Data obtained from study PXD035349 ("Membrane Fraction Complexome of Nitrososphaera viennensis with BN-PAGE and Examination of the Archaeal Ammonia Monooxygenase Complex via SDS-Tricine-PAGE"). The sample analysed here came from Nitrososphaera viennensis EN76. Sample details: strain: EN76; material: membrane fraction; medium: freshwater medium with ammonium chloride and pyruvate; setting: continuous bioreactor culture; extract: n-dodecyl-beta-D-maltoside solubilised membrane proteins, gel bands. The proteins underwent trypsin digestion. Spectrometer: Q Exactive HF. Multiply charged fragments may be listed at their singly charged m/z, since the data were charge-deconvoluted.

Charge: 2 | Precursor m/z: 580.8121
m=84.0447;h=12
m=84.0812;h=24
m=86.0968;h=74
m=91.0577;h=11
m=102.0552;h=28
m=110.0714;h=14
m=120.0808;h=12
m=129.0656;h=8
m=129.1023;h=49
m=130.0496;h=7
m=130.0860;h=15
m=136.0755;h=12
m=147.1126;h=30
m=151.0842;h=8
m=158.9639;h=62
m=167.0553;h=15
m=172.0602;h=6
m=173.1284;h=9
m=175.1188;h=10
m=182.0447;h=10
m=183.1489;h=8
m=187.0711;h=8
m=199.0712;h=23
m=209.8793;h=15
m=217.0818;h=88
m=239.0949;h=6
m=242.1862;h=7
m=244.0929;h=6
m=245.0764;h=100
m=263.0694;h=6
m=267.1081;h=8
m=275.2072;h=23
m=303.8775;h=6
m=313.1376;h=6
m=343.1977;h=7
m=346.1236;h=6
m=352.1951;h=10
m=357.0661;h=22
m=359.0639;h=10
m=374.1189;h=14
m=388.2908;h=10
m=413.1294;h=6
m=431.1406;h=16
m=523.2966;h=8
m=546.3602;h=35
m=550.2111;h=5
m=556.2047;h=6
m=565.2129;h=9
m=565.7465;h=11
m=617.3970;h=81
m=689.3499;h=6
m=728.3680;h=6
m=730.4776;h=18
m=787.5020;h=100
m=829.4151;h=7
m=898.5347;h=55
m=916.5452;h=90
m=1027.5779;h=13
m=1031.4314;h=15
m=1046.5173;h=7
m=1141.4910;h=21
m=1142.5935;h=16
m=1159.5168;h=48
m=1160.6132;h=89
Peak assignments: y1 147.11, y2 275.21, y3 388.29, y5 546.36, y6 617.40, y7 730.48, y8 787.50, y9 916.55, y10^2 523.30, b2 245.08, b3 374.12, b4 431.14, y1-18 129.10, y1-17 130.09, y9-18 898.53, y10-18 1027.58, b4-18 413.13, a2 217.08, a3 346.12, precursor 1160.61, internal EG 187.07, internal LK 242.19, internal LASA 343.20, imm(E-18) 84.04, imm(K-17) 84.08, imm(L/I) 86.10, imm(E) 102.06
Leading candidate: N[+0.9840]EEGLASALKK - 0.99
Calculated mass: 1159.6085 Da; Explained intensity: 68%; Bond coverage: 9 of 10; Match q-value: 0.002; Protein match: succinate dehydrogenase (sdhA, A0A060HMQ1); Location: 462-472; Protein's organism: Nitrososphaera viennensis; Order not shown by the fragments: S7-A8